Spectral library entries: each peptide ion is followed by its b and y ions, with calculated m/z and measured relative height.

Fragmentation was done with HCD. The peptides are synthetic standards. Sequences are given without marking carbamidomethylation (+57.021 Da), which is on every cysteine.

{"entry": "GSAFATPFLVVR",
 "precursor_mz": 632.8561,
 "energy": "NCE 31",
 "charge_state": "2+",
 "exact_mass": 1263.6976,
 "mzs": [145.061, 175.119, 216.098, 274.187, 363.166, 365.734, 373.256, 416.258, 434.203, 486.340, 535.251, 633.408, 730.461, 831.509, 902.546, 1049.614, 1120.651],
 "intensities": [2, 5, 11, 5, 5, 9, 5, 5, 5, 3, 4, 3, 100, 56, 58, 15, 2],
 "assignment": ["b2+", "y1+", "b3+", "y2+", "b4+", "y6++", "y3+", "y7++", "b5+", "y4+", "b6+", "y5+", "y6+", "y7+", "y8+", "y9+", "y10+"]}

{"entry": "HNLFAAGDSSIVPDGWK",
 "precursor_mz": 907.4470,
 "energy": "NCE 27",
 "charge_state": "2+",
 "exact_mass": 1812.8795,
 "mzs": [147.113, 252.109, 333.192, 365.193, 390.214, 512.262, 583.299, 602.293, 654.336, 701.362, 826.384, 988.510, 1000.448, 1103.537, 1113.532, 1160.558, 1212.601, 1231.595, 1302.632, 1424.680, 1449.701, 1562.785, 1676.828],
 "intensities": [13, 46, 5, 32, 17, 18, 20, 100, 18, 11, 14, 15, 10, 6, 11, 31, 54, 29, 26, 5, 27, 23, 6],
 "assignment": ["y1+", "b2+", "y2+", "b3+", "y3+", "b4+", "b5+", "y5+", "b6+", "y6+", "b8+", "y9+", "b10+", "y10+", "b11+", "y11+", "b12+", "y12+", "y13+", "b14+", "y14+", "y15+", "y16+"]}

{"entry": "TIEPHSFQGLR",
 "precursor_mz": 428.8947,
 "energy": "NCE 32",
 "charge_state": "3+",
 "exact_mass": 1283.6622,
 "mzs": [175.119, 215.139, 288.203, 344.182, 345.224, 422.725, 441.234, 471.251, 473.283, 535.773, 592.315, 620.352, 707.383, 844.442, 941.495],
 "intensities": [29, 31, 3, 61, 52, 100, 4, 50, 20, 12, 2, 35, 99, 31, 8],
 "assignment": ["y1+", "b2+", "y2+", "b3+", "y3+", "y7++", "b4+", "y8++", "y4+", "y9++", "y10++", "y5+", "y6+", "y7+", "y8+"]}

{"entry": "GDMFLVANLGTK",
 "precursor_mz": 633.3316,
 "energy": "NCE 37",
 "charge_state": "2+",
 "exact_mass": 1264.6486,
 "mzs": [147.113, 173.056, 248.160, 304.096, 305.182, 418.266, 451.165, 532.309, 564.249, 603.346, 702.414, 815.499, 962.567],
 "intensities": [24, 7, 20, 48, 44, 37, 10, 36, 5, 85, 100, 66, 19],
 "assignment": ["y1+", "b2+", "y2+", "b3+", "y3+", "y4+", "b4+", "y5+", "b5+", "y6+", "y7+", "y8+", "y9+"]}

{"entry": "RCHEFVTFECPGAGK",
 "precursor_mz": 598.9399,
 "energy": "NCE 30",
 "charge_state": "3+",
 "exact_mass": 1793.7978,
 "mzs": [147.113, 204.134, 227.603, 275.171, 292.124, 317.139, 332.193, 365.658, 415.192, 429.246, 433.197, 454.198, 465.716, 483.721, 539.250, 583.241, 589.276, 603.772, 683.787, 718.319, 730.309, 829.377, 865.387, 930.425, 966.435, 1065.503, 1206.536, 1212.572],
 "intensities": [12, 9, 7, 4, 58, 1, 6, 100, 31, 58, 6, 20, 20, 2, 6, 46, 39, 8, 2, 37, 39, 24, 38, 8, 57, 13, 2, 2],
 "assignment": ["y1+", "y2+", "b3++", "y3+", "b4++", "b2+", "y4+", "b5++", "b6++", "y5+", "y8++", "b3+", "b7++", "y9++", "b8++", "b4+", "y6+", "b9++", "b10++", "y7+", "b5+", "b6+", "y8+", "b7+", "y9+", "y10+", "b9+", "y11+"]}